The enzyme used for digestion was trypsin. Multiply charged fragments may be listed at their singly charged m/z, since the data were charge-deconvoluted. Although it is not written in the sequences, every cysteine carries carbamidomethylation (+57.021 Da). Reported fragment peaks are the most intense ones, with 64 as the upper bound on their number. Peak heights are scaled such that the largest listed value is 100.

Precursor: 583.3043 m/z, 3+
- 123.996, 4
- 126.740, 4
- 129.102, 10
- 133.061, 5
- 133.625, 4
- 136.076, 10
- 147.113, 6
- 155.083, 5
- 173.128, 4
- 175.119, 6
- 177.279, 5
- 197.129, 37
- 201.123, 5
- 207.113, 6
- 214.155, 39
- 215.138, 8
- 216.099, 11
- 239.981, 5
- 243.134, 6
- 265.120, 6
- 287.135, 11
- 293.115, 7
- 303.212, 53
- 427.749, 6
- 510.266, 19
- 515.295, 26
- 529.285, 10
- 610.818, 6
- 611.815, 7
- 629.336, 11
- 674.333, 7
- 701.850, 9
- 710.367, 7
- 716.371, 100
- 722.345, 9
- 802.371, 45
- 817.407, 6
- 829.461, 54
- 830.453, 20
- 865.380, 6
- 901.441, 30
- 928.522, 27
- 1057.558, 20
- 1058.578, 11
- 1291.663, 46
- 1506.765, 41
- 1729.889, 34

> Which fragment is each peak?
175.119: y1+, 303.212: y2+, 515.295: y4+, 629.336: y5+, 716.371: y6+, 829.461: y7+, 928.522: y8+, 1057.558: y9+, 529.285: y9++, 610.818: y10++, 1291.663: y11+, 710.367: y12++, 1506.765: y13+, 701.850: y12-NH3++, 510.266: b5-H2O+, 802.371: b7-H2O+, 901.441: b8-H2O+, 214.155: a2+, 173.128: internal-IS-CO, 201.123: internal-IS, 216.099: internal-SQ, 265.120: internal-YE-CO, 287.135: internal-SQA, 293.115: internal-YE, 136.076: immonium Y

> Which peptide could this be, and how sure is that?
QISQAYEVLSNPDKR
Chance of being right: 0.99

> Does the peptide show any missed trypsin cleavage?
1 missed: after K14.

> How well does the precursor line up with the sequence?
Since the calculated m/z is 583.3040, the error works out to +0.6 ppm.

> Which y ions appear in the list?
y1, y2, y4, y5, y6, y7, y8, y9, y10, y11, y12 and y13.

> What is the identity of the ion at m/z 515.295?
m/z 515.295 corresponds to y4+, i.e. the last 4 residues (PDKR), charge 1+.